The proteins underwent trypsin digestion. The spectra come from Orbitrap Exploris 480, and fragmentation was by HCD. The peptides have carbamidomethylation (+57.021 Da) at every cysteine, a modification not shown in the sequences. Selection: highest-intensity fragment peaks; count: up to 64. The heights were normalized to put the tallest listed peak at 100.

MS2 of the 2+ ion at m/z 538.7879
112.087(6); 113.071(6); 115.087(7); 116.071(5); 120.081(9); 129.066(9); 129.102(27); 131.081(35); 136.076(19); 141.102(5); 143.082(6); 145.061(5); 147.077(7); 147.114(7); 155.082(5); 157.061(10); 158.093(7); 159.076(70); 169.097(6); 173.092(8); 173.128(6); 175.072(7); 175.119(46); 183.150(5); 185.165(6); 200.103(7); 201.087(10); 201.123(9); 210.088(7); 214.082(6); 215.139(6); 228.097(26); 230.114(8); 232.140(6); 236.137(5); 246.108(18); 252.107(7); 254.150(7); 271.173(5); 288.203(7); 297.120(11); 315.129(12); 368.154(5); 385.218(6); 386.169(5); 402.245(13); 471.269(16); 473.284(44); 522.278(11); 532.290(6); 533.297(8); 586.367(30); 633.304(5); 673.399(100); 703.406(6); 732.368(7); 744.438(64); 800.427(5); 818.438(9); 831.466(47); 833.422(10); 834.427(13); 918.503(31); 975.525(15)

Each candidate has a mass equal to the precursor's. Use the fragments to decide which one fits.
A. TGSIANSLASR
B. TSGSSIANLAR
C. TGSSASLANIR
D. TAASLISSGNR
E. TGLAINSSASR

It's C: TGSSASLANIR.

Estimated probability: 99%
Fragment annotation: 112.087: immonium R-NH3 | 131.081: a2+ | 145.061: internal GS | 147.077: internal SS-CO | 157.061: internal SS-H2O | 158.093: y1-NH3+ | 159.076: b2+ | 173.128: internal SL-CO | 175.072: internal SS | 175.119: y1+ | 201.123: internal SL | 228.097: b3-H2O+ | 246.108: b3+ | 271.173: y2-NH3+ | 288.203: y2+ | 315.129: b4-H2O+ | 385.218: y3-NH3+ | 386.169: b5-H2O+ | 402.245: y3+ | 473.284: y4+ | 586.367: y5+ | 673.399: y6+ | 744.438: y7+ | 831.466: y8+ | 918.503: y9+ | 975.525: y10+